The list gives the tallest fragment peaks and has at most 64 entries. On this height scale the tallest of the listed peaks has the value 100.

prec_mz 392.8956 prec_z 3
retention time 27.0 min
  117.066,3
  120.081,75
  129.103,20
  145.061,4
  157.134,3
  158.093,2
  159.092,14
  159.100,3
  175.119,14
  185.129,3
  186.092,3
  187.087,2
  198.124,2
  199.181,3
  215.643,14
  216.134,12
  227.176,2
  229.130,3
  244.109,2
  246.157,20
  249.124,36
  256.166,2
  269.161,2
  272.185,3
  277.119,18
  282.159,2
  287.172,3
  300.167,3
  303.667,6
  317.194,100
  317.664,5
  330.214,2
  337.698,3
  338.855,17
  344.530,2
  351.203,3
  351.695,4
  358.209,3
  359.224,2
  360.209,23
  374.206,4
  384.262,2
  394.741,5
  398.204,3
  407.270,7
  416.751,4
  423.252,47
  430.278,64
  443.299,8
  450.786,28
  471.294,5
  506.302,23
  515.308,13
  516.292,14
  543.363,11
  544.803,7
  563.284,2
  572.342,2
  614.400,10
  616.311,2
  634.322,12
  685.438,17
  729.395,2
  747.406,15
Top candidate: FESKAALLAAR
Probability correct: 0.99
Also possible: none found
PTMs: none | Precursor mass error: -1.1 ppm | Explained intensity: 73% | Order taken from the database: none
Ions assigned: 120.081 (immonium F); 157.134 (internal AL-28); 158.093 (y1-17); 159.100 (y3^2); 175.119 (y1); 185.129 (internal AL); 198.124 (internal SK-18); 199.181 (internal LL-28); 215.643 (y4^2); 216.134 (internal SK); 227.176 (internal LL); 229.130 (y2-17); 246.157 (y2); 249.124 (a2); 256.166 (internal AAL); 269.161 (internal SKA-18); 272.185 (y5^2); 277.119 (b2); 287.172 (internal SKA); 300.167 (y3-17); 317.194 (y3); 317.664 (b6^2); 358.209 (internal SKAA); 374.206 (b7^2); 384.262 (internal KAAL); 407.270 (y8^2); 430.278 (y4); 450.786 (y9^2); 506.302 (y10-18^2); 515.308 (y10^2); 543.363 (y5); 563.284 (b5); 614.400 (y6); 616.311 (b6-18); 634.322 (b6); 685.438 (y7); 729.395 (b7-18); 747.406 (b7)

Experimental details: Conditions of this sample: run type: standard. Fragmentation technique: HCD. The sample consists of synthetic peptides.